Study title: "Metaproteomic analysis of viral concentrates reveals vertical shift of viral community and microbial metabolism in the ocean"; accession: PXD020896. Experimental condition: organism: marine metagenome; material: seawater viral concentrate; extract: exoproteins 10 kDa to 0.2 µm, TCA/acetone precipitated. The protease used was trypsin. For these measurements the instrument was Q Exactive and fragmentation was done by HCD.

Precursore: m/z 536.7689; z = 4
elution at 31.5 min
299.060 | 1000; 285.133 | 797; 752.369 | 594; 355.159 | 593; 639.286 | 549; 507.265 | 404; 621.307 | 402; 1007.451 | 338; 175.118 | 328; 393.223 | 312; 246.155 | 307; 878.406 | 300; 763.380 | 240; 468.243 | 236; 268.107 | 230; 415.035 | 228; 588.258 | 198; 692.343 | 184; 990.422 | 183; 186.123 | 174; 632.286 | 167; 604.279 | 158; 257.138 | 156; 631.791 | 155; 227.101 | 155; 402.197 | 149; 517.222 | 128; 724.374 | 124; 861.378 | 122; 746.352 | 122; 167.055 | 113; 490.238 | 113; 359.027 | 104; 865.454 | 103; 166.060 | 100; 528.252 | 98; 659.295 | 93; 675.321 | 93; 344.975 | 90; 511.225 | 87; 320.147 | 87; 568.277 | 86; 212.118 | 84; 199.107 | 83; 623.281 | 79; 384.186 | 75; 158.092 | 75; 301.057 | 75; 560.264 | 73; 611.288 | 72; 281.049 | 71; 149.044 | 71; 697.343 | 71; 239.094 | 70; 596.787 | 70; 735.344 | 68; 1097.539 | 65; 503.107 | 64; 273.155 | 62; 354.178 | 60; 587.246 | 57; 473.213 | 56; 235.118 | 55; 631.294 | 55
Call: FHPEQIISGKEDAANNFAR (fairly high); alternatively FHPEQLISGKEDAANNFAR (very low)
Mass alone cannot separate the I and L versions.
Elemental formula: C94H142N28O30
Theoretical neutral mass: 2143.0447 Da
Error: +0.9 ppm
Matched intensity: 70%
Observed mass: 2143.046 Da
What each peak is (top candidate): 158.092 y1-NH3+, 175.118 y1+, 186.123 internal GK, 199.107 internal PE-CO, 227.101 internal PE, 235.118 internal HP, 246.155 y2+, 257.138 a2+, 273.155 internal SGK, 285.133 b2+, 320.147 b5++, 355.159 internal PEQ, 393.223 y3+, 402.197 internal SGKE, 468.243 internal PEQI, 490.238 y4-NH3+, 507.265 y4+, 511.225 b4+, 568.277 y10++, 596.787 y11++, 604.279 y5-NH3+, 611.288 a5+, 621.307 y5+, 631.294 y12-H2O++, 631.791 y12-NH3++, 639.286 b5+, 675.321 y6-NH3+, 692.343 y6+, 724.374 a6+, 735.344 b6-NH3+, 746.352 y7-NH3+, 752.369 b6+, 763.380 y7+, 861.378 y8-NH3+, 865.454 b7+, 878.406 y8+, 990.422 y9-NH3+, 1007.451 y9+